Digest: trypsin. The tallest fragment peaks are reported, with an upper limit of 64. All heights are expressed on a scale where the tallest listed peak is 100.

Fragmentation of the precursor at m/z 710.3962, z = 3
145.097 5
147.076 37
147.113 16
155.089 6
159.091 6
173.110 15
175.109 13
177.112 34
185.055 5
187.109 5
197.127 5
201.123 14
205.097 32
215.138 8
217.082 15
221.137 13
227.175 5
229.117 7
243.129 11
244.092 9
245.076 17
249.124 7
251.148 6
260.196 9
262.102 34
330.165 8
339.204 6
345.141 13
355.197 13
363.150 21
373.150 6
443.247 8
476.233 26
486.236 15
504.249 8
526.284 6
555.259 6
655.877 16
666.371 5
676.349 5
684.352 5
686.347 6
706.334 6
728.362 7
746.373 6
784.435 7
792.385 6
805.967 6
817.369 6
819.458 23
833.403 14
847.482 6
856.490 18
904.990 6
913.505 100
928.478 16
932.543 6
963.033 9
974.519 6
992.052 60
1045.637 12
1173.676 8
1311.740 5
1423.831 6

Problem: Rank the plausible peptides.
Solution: FGVDTSVLHQLLDSIMIIK, 99%

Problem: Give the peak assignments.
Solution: 147.113 is y1, 205.097 is b2, 260.196 is y2, 655.877 is y11^2, 706.334 is b7, 819.458 is y7, 847.482 is y15-NH3^2, 904.990 is y16-NH3^2, 913.505 is y16^2, 932.543 is y8, 963.033 is y17^2, 1045.637 is y9, 1173.676 is y10, 1423.831 is y12

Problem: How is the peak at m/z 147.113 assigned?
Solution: m/z 147.113 represents y1, namely the last residue (K), charge 1+.

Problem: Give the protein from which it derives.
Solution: Auxin transport protein BIG (BIG, Q9SRU2), residues 1179 to 1197 (not unique: other genes encoding it, 4).

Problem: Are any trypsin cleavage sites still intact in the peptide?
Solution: No missed cleavages.

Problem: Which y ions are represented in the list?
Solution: y1, y2, y7, y8, y9, y10, y11, y12, y16 and y17.